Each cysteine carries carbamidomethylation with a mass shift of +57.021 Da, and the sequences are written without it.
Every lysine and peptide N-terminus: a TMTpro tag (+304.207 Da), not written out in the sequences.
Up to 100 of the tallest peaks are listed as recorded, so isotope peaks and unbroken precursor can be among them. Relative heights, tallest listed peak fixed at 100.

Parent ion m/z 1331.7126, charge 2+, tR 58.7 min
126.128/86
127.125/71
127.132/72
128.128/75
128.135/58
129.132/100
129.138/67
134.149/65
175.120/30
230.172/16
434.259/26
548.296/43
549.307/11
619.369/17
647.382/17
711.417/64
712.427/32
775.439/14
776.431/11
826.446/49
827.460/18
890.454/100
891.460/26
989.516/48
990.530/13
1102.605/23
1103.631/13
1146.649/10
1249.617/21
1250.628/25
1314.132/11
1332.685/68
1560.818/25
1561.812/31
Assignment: ENVQDVLPTLPNPDDYFLLR, 99%
Mods: only the fixed ones
Theoretical neutral mass: 2661.3975 Da
Precursor mass error: +4.9 ppm
Share of listed intensity explained: 86%
Bond coverage: 10 of 19
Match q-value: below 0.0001
Source protein: SEC14-like protein 2 (Sec14l2, Q99J08)
Protein's organism: Mus musculus
Residues the ladder does not order: V3-Q4, P8-L10, P11-D14, Y16-L19
Peak annotations: b5 = 890.454, reporter ion = 129.132, reporter ion = 126.128, reporter ion = 128.128, reporter ion = 127.132, reporter ion = 127.125, reporter ion = 129.138, reporter ion = 134.149, y5 = 711.417, reporter ion = 128.135, y6 = 826.446, b6 = 989.516, b2 = 548.296, y5 isotope = 712.427, y13 isotope = 1561.812, y1 = 175.120, b5 isotope = 891.460, b1 = 434.259, y10 isotope = 1250.628, y13 = 1560.818, b7 = 1102.605, y10 = 1249.617, a3 = 619.369, b4 = 775.439

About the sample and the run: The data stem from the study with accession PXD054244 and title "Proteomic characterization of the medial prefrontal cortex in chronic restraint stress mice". Organism: Mus musculus. Sample conditions: material: medial prefrontal cortex. The protease here was trypsin. The instrument used was Orbitrap Fusion Lumos.